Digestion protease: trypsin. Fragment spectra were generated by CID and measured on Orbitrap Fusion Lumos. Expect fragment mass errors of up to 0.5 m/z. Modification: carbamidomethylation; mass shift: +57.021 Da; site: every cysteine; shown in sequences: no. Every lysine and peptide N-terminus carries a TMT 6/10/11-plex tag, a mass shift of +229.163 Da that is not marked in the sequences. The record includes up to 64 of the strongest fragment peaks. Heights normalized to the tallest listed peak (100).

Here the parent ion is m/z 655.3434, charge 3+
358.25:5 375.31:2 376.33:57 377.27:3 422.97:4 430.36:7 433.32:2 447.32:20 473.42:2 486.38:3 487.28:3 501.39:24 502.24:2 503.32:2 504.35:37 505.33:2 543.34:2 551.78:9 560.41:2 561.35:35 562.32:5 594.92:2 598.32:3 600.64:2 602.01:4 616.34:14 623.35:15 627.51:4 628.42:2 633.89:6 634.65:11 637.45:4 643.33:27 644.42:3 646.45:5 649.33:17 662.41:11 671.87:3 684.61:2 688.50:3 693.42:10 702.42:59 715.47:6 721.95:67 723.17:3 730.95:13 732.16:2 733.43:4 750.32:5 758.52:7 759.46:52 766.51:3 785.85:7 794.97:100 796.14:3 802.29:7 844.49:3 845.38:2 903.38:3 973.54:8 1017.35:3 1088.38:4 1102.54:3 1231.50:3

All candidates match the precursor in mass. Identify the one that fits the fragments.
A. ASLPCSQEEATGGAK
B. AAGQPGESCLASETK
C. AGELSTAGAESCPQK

A: ASLPCSQEEATGGAK.

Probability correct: 99%
Ions assigned:
794.97 → b14 2+
721.95 → b12-H2O 2+
702.42 → b11 2+
376.33 → y1
759.46 → b13 2+
504.35 → y3
561.35 → y4
501.39 → b3
447.32 → y2
649.33 → prec-H2O 3+
616.34 → b9 2+
730.95 → b12 2+
662.41 → y5
693.42 → b11-H2O 2+
973.54 → b7
758.52 → b5
715.47 → y6-H2O
562.32 → y4 isotope
733.43 → y6
377.27 → y1 isotope
598.32 → b4
1102.54 → b8
844.49 → y7-H2O
486.38 → y3-H2O
505.33 → y3 isotope
473.42 → a3
502.24 → b3 isotope
560.41 → y9 2+